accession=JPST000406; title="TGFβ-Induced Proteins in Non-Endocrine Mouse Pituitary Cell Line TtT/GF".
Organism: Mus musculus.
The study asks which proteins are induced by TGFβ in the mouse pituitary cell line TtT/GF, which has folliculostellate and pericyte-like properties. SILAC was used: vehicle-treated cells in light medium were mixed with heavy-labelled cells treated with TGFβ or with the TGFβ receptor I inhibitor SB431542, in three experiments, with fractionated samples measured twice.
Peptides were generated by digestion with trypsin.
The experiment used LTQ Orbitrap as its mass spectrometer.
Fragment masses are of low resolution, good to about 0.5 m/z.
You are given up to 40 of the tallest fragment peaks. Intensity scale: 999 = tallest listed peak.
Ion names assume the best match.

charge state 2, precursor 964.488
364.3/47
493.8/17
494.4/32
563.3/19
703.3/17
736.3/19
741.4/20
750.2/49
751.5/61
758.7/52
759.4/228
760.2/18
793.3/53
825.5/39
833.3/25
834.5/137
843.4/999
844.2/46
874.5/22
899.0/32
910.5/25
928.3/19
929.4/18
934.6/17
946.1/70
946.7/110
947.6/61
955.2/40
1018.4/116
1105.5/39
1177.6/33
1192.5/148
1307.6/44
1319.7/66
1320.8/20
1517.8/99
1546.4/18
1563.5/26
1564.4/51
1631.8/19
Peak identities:
ion	m/z
y17++	843.4
y15++	759.4
y12	1192.5
y17-H2O++	834.5
y10	1018.4
y15	1517.8
y7	751.5
y13	1307.6
y11	1105.5
b12	1177.6
y18-H2O++	899.0
b9	910.5
y8-NH3	833.3
y5	563.3
b16	1631.8
Suggested sequence: LEPAPLDSSPAVSTHEGSK(+6.02)
Reliability: firm, 99%
Modifications: a heavy SILAC label on K19
Chemical formula: C76[13C]6H132N22O31
Monoisotopic mass: 1926.9630 Da
Explained intensity: 68%
Bond coverage: 9 of 18
Observed mass: 1926.961 Da
Order not shown by the fragments: L1-E2, P3-A4, P5-L6, P10-V12, S13-T14, H15-E16, G17-K19